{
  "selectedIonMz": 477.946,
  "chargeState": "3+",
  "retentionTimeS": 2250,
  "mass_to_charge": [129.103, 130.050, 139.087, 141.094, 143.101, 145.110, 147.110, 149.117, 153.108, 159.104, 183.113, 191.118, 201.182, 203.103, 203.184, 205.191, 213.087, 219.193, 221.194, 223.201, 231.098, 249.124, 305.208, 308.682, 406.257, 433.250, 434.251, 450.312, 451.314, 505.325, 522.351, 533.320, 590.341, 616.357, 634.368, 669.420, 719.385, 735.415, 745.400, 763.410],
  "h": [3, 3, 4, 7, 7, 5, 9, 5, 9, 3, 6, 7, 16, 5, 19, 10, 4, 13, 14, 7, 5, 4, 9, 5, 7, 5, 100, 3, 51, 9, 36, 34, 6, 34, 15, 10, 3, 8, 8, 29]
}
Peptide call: (+304.21)-EVTEFAK(+304.21)
Chance of being right: 0.99
Modified residues: an iTRAQ 8-plex tag on the N-terminus and an iTRAQ 8-plex tag on K7
Matched intensity: 68%
Backbone bonds with an ion: 6 of 6
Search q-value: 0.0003
Precursor neutral mass: 1430.816 Da
Ion assignments:
| m/z | ion |
|---|---|
| 434.251 | b1+ |
| 451.314 | y1+ |
| 522.351 | y2+ |
| 533.320 | b2+ |
| 616.357 | b3-H2O+ |
| 763.410 | b4+ |
| 634.368 | b3+ |
| 669.420 | y3+ |
| 505.325 | a2+ |
| 305.208 | cleaved tag |
| 735.415 | a4+ |
| 745.400 | b4-H2O+ |
| 406.257 | a1+ |
| 203.103 | int(TE-CO) |
| 231.098 | int(TE) |
| 213.087 | int(TE-H2O) |

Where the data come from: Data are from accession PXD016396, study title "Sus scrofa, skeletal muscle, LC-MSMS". Organism: Sus scrofa domesticus. Conditions of this sample: run type: fraction series; strain: Duroc x Landrace x Large White crossbred; material: longissimus dorsi skeletal muscle; multiplexed diets: control (1.31% lysine), lysine deficiency (0.83% lysine), lysine rescue, pooled reference; fraction: 8. The digestion used trypsin. Instrument used: Orbitrap Fusion. Fragmentation used: HCD.